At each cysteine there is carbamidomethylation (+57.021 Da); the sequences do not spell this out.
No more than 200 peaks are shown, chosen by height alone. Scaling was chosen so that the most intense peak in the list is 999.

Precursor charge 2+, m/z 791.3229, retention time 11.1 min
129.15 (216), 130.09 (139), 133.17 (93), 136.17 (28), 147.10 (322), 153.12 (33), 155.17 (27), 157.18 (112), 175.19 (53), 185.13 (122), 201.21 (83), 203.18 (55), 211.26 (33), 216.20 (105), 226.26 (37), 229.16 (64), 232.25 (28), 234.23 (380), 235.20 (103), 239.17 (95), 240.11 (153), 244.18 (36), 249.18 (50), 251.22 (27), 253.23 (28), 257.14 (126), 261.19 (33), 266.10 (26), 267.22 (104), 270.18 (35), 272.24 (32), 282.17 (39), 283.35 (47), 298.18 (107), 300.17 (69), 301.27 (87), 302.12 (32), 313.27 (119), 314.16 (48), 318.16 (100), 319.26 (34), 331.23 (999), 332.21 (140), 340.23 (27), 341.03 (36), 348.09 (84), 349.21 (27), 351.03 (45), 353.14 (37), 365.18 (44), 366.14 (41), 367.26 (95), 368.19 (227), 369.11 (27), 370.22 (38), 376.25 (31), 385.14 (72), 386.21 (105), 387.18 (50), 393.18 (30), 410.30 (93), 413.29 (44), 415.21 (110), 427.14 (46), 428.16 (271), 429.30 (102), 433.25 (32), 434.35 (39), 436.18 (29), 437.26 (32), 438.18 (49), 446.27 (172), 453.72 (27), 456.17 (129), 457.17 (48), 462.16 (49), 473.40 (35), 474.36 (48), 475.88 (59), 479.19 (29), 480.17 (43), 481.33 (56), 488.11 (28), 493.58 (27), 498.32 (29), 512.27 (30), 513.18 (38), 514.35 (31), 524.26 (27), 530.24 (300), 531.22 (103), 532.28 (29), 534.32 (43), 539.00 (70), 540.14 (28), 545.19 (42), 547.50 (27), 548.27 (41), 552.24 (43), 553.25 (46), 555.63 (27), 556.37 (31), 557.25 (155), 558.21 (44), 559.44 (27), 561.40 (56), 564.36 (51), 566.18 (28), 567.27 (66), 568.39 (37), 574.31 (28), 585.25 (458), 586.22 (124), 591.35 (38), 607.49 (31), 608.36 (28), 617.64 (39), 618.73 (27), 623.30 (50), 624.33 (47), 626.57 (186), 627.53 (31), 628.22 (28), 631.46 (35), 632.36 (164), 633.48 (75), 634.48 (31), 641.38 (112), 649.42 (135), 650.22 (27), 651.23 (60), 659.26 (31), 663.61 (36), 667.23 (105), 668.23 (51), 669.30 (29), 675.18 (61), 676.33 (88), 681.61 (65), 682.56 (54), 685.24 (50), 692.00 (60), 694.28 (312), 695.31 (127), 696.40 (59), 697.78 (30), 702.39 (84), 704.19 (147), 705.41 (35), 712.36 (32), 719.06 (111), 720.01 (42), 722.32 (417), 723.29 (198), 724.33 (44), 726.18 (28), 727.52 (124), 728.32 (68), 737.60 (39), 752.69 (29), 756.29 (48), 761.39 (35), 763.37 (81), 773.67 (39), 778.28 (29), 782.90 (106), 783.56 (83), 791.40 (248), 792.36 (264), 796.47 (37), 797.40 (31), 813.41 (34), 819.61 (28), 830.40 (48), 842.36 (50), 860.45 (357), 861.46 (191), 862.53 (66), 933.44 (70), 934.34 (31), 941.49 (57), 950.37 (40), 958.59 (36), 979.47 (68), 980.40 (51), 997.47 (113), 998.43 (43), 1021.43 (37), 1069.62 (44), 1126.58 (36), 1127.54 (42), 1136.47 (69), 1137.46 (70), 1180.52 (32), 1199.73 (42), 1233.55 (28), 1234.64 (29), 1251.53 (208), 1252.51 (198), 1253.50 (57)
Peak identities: 129.15 y1-H2O, 147.10 y1, 216.20 y2-H2O, 234.23 y2, 313.27 y3-H2O, 331.23 y3, 428.16 a4 or y4-H2O, 438.18 b4-H2O, 446.27 y4, 456.17 b4, 457.17 b4 13C, 557.25 a5, 567.27 b5-H2O, 585.25 b5, 586.22 b5 13C, 632.36 y6, 633.48 y6 13C, 694.28 a6, 722.32 b6, 723.29 b6 13C, 763.37 y7, 860.45 y8, 861.46 y8 13C, 950.37 b8, 979.47 y9-H2O, 997.47 y9, 998.43 y9 13C, 1021.43 b9, 1126.58 y10, 1136.47 b10, 1251.53 b11, 1252.51 b11 13C
Peptide call: ASCHEHPMADDPSK
Est. probability: 0.99
Close rivals: nothing close
Mods: only the fixed ones
Calculated mass: 1580.6348 Da
Precursor error: -2.2 ppm
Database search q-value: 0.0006
Protein: Oxysterol-binding protein-related protein 10 (OSBPL10, Q9BXB5)
Protein positions: 509-522
Peptide ends: one end was not made by the enzyme

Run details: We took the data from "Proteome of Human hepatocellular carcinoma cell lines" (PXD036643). The sample was sourced from Homo sapiens. Proteins were cut into peptides with trypsin. Measured on Q Exactive HF (HCD). The fragment scans are low resolution (about ±0.5 m/z).